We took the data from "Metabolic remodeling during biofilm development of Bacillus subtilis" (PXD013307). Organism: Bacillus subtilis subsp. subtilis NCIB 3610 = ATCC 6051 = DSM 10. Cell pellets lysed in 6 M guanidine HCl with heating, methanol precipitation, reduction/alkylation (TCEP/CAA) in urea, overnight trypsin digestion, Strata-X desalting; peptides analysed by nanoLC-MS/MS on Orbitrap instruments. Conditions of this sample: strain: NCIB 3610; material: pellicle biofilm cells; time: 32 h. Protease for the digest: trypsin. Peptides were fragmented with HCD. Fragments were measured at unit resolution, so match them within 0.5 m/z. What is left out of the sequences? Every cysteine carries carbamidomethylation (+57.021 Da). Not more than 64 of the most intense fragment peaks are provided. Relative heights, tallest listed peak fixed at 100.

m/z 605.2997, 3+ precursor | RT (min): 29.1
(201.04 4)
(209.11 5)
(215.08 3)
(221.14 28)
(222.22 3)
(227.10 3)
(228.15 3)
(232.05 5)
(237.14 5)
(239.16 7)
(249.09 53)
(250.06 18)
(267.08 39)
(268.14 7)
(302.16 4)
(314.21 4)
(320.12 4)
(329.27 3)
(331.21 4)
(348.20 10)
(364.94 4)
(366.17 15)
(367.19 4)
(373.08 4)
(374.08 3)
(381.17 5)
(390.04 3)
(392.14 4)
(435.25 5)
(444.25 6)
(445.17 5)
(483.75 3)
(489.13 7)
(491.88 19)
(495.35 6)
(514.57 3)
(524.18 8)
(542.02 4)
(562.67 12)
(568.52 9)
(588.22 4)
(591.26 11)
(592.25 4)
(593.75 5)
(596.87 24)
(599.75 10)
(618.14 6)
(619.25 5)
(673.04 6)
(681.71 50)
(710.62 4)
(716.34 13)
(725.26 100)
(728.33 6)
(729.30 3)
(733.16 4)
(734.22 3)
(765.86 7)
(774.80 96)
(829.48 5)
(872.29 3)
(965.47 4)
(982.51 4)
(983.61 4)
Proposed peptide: EHVSPEFVRDEVASGR
ID confidence: firm, 99%
Modifications: none; Elemental formula: C77H120N24O27; Monoisotopic mass: 1812.8755 Da; Precursor error: +1.0 ppm; Intensity explained: 57%; Backbone bonds with an ion: 10 of 15; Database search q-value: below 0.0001; Residues whose order the peaks leave open: P5-E6, F7-R9, A13-S14, G15-R16
Ion assignments:
y2 232.05
b2-H2O 249.09
b2 267.08
b3-H2O 348.20
b3 366.17
y4 390.04
y5 489.13
y15 3+ 562.67
y10 2+ 568.52
y6 618.14
y12 2+ 681.71
y13 2+ 725.26
y7 733.16
y14 2+ 774.80